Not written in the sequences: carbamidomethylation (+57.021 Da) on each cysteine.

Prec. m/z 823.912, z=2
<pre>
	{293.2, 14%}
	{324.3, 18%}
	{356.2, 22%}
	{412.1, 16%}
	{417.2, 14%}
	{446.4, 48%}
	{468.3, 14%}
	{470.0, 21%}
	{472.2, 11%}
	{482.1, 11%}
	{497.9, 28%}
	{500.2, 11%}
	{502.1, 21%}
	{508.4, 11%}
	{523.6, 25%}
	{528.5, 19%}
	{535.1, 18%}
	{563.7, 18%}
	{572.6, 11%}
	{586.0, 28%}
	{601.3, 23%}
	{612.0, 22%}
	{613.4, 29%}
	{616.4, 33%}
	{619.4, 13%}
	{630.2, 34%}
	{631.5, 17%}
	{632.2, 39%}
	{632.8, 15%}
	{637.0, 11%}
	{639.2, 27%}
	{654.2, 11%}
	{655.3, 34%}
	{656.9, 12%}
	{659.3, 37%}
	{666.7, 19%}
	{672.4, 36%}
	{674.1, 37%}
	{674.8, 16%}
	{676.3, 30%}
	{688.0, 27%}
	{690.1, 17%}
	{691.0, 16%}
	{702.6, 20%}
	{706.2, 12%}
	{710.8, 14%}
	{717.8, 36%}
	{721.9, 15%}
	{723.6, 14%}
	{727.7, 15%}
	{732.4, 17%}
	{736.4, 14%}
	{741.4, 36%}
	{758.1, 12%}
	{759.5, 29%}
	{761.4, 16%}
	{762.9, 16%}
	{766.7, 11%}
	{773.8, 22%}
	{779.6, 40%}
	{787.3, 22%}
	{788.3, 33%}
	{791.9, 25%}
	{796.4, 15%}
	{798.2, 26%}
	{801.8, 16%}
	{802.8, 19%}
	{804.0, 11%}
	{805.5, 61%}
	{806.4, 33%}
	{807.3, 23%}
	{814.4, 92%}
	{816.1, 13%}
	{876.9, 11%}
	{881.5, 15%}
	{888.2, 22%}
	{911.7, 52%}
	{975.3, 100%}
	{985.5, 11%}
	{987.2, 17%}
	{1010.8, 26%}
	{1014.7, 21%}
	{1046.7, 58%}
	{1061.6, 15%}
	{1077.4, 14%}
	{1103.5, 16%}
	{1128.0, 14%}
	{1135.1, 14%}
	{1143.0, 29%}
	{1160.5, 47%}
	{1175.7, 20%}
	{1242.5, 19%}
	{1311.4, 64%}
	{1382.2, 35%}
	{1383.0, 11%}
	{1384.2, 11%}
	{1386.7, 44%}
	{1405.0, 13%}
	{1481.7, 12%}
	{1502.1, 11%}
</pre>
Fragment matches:
736.4 → y7
975.3 → y10 +PAA
1046.7 → y11 +A
710.8 → y14++ +KDM
601.3 → b5
672.4 → b6 +A
1311.4 → b13
1481.7 → b15 +AV
417.2 → y4-H2O
654.2 → b6-H2O
655.3 → b6-NH3
741.4 → b15++ or a7
814.4 → p-H2O++
Suggested sequence: ILKDMAPAAGDEVAVM[Oxidation]
Conf.: 0.99
Chemical formula: C70H119N17O24S2 | Explained intensity: 21% | Bonds covered: 6 of 15 | From protein: phosphoenolpyruvate--glycerone phosphotransferase (dhaK_1, A0A1F2PKU9) | Location: 242-257 | Observed mass: 1645.809 Da | Peptide ends: one end was not made by the enzyme

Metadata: Species in the dataset: Acetobacterium wieringae and Anaerotignum neopropionicum DSM 3847. Sample details: strain: Acetobacterium wieringae strain JM + Anaerotignum neopropionicum DSM 3847; material: cell pellet; treatment: carbon monoxide with 20 mM acetate; medium: basal medium with 1 mM formate, 0.1 g/L yeast extract, 20 mM acetate, CO/N2/CO2 (50:30:20) headspace; time: day 15; extract: SDS lysate, in-gel trypsin digest; fraction: gel slice 2. Enzyme: trypsin. Measured on LTQ Orbitrap (CID). Fragment masses are of low resolution, good to about 0.5 m/z.